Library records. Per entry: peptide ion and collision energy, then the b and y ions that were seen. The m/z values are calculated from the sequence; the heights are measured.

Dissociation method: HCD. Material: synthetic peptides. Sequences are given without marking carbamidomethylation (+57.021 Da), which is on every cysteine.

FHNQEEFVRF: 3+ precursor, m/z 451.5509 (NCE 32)
568.3242,999 <y4>;
421.2558,849 <y3>;
285.1346,509 <b2>;
697.3668,400 <y5>;
322.1874,310 <y2>;
527.2361,280 <b4>;
399.1775,270 <b3>;
166.0863,230 <y1>;
656.2787,170 <b5>;
785.3213,60 <b6>;
284.6657,50 <y4^2>;
264.1217,30 <b4^2>;
328.6430,30 <b5^2>;
826.4094,30 <y6>

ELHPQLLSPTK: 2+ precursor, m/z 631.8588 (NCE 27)
883.5247,999 <y8>;
380.1928,669 <b3>;
510.7955,599 <y9^2>;
345.2133,180 <y3>;
147.1128,110 <y1>;
432.2453,110 <y4>;
918.5043,100 <b8>;
442.2660,90 <y8^2>;
831.4723,60 <b7>;
545.3293,50 <y5>;
1020.5837,50 <y9>;
658.4134,40 <y6>;
786.4720,40 <y7>;
1116.6047,40 <b10>;
243.1339,30 <b2>;
248.1605,30 <y2>;
718.3882,30 <b6>

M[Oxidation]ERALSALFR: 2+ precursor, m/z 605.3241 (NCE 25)
175.1190,999 <y1>;
467.2851,788 <y8^2>;
1035.5292,538 <b9>;
888.4608,461 <b8>;
777.4617,307 <y7>;
593.3406,288 <y5>;
706.4246,192 <y6>;
433.1864,173 <b3>;
322.1874,135 <y2>;
775.3767,135 <b7>;
388.1920,96 <b7^2>;
617.3076,96 <b5>;
435.2714,77 <y3>;
444.7340,77 <b8^2>;
506.3085,77 <y4>;
277.0853,58 <b2>;
531.8063,58 <y9^2>

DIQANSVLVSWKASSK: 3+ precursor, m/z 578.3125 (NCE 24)
752.9095,999 <y14^2>;
688.8802,659 <y13^2>;
229.1183,200 <b2>;
653.3617,180 <y12^2>;
357.1768,100 <b3>;
503.2900,60 <y9^2>;
596.3402,60 <y11^2>;
793.4203,50 <y7>;
892.4887,40 <y8>;
1005.5728,40 <y9>;
397.2138,30 <y7^2>;
428.2140,30 <b4>;
552.8242,30 <y10^2>;
147.1128,10 <y1>;
392.2140,10 <y4>;
446.7480,10 <y8^2>;
706.3882,10 <y6>

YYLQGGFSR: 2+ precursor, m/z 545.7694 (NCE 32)
764.4050,999 <y7>;
651.3209,769 <y6>;
523.2623,739 <y5>;
327.1339,440 <b2>;
927.4683,180 <y8>;
466.2408,70 <y4>;
440.2180,60 <b3>;
382.7061,30 <y7^2>;
326.1641,20 <y6^2>;
409.2194,20 <y3>

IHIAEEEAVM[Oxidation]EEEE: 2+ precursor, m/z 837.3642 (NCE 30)
893.4363,999 <b8>;
992.5048,989 <b9>;
822.3992,490 <b7>;
1139.5402,360 <b10>;
251.1503,350 <b2>;
364.2343,310 <b3>;
148.0604,260 <y1>;
693.3566,260 <b6>;
570.2737,230 <b10^2>;
1268.5828,210 <b11>;
682.2236,180 <y5>;
1397.6254,170 <b12>;
564.3140,160 <b5>;
435.2714,150 <b4>;
634.7950,140 <b11^2>;
496.7560,100 <b9^2>;
447.2218,90 <b8^2>;
699.3163,50 <b12^2>;
411.7032,20 <b7^2>

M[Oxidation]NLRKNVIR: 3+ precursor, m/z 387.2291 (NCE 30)
506.8224,999 <y8^2>;
449.8009,909 <y7^2>;
288.2030,490 <y2>;
393.2589,450 <y6^2>;
175.1190,390 <y1>;
387.2714,340 <y3>;
501.3144,290 <y4>;
629.4093,130 <y5>;
262.0856,40 <b2>

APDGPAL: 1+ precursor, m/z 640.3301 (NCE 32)
569.2930,999 <y6>;
300.1918,969 <y3>;
341.1456,609 <b4>;
169.0972,569 <b2>;
509.2354,539 <b6>;
357.2133,519 <y4>;
438.1983,350 <b5>;
284.1241,180 <b3>

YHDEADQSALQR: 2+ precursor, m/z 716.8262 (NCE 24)
1132.5229,999 <y10>;
301.1295,779 <b2>;
635.2946,719 <y11^2>;
1017.4960,210 <y9>;
888.4534,190 <y8>;
702.3893,170 <y6>;
817.4163,170 <y7>;
416.1565,160 <b3>;
545.1990,120 <b4>;
731.2631,120 <b6>;
616.2361,90 <b5>;
574.3307,80 <y5>;
175.1190,70 <y1>;
303.1775,50 <y2>;
859.3217,50 <b7>;
416.2616,40 <y3>;
487.2987,40 <y4>;
1130.4749,40 <b10>;
946.3537,30 <b8>;
1258.5334,30 <b11>

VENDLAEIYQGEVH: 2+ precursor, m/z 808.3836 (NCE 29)
732.3311,999 <y6>;
1045.4949,949 <y9>;
229.1183,719 <b2>;
974.4578,649 <y8>;
458.1881,599 <b4>;
441.2092,579 <y4>;
845.4152,509 <y7>;
343.1612,500 <b3>;
156.0768,450 <y1>;
255.1452,320 <y2>;
569.2678,230 <y5>;
1158.5790,220 <y10>;
1387.6488,190 <y12>;
571.2722,140 <b5>;
1273.6060,130 <y11>;
642.3093,110 <b6>;
771.3519,110 <b7>;
384.1878,90 <y3>;
884.4360,40 <b8>;
1516.6914,20 <y13>;
1232.5793,10 <b11>

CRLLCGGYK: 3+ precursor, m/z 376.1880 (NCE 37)
317.1390,999 <b2>;
430.2231,500 <b3>;
147.1128,370 <y1>;
424.2191,280 <y4>;
543.3072,190 <b4>;
310.1761,170 <y2>;
584.2497,120 <y5>;
367.1976,110 <y3>;
159.0732,60 <b2^2>